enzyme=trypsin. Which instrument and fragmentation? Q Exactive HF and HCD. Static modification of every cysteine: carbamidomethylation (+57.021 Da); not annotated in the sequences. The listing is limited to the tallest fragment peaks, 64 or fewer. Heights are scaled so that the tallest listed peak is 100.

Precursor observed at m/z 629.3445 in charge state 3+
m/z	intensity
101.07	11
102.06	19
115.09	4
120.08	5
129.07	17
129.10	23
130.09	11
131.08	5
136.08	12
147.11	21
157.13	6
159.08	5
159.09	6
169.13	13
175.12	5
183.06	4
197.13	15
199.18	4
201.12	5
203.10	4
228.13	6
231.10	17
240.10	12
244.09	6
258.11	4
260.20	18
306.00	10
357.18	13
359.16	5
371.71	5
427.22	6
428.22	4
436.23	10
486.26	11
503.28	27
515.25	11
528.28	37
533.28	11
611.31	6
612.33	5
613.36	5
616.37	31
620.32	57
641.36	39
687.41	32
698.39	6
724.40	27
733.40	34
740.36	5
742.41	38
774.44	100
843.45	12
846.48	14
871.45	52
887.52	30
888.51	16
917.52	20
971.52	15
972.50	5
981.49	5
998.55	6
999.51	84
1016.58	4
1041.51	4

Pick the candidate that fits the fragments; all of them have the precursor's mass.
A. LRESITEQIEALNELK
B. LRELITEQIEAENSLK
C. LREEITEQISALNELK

C
In terms of matched b and y ions, the counts are 6 for A, 2 for B and 14 for C.

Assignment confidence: firm, 99%
Fragment ions:
- 101.07: immonium Q
- 102.06: immonium E
- 129.10: y1-H2O
- 130.09: y1-NH3
- 131.08: int SA-CO
- 147.11: y1
- 159.08: int SA
- 201.12: int IS
- 203.10: int TE-CO
- 228.13: int LN
- 231.10: int TE
- 240.10: int EQ-H2O
- 244.09: int NE
- 258.11: int EQ
- 260.20: y2
- 357.18: int LNE
- 359.16: int TEQ
- 371.71: b6^2
- 427.22: b7-H2O^2
- 428.22: int ALNE
- 436.23: b7^2
- 486.26: y4-NH3
- 503.28: y4
- 528.28: b4
- 613.36: a5
- 616.37: y5
- 641.36: b5
- 687.41: y6
- 724.40: b6-H2O
- 742.41: b6
- 774.44: y7
- 843.45: a7
- 871.45: b7
- 887.52: y8
- 971.52: a8
- 998.55: y9-NH3
- 999.51: b8
Looks chimeric with: EGKDKDTPVALISWATR, 3+, precursor 629.67. Ions: y1 175.12, y4 533.28, y5 620.32, y6 733.40, y8 917.52